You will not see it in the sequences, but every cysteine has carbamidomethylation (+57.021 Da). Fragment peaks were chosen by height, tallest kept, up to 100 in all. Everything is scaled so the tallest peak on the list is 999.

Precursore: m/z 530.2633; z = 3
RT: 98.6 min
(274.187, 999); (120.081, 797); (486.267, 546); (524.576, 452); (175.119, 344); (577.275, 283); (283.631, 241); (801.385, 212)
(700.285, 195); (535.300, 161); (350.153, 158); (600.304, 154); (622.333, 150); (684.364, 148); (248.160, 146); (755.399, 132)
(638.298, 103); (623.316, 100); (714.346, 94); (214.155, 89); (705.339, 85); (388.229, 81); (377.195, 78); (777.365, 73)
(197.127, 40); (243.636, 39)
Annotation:
mz,ion
120.08,Imm-F
175.12,y1
214.16,a2
243.64,y4 2+
274.19,y2
486.27,y4
600.30,y5
623.32,b7-H2O
714.35,y6
801.39,y7
Peptide call: QLSTPGGFSNNPDVR, 90%
Mods: none | Chemical formula: C67H105N21O24 | Calculated mass: 1587.7641 Da | Error: +2.5 ppm | Share of listed intensity explained: 57% | Cleavages seen: 6 of 14 | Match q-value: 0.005 | Protein match: DUF4197 domain-containing protein (PP_1518, Q88MQ2) | Position in protein: 52-66 | Measured neutral mass: 1587.768 Da | Stretches of unproven order: Q1-F8, P12-D13

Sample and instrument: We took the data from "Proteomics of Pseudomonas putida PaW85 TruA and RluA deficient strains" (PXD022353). Origin (species): Pseudomonas putida KT2440. Recorded for this sample: strain: PaW85 (KT2440 isogenic); material: whole cells; genotype: truA deletion; medium: M9 glucose + casamino acids; time: mid-log phase. Proteolytic enzyme: trypsin. Instrument = LTQ Orbitrap XL.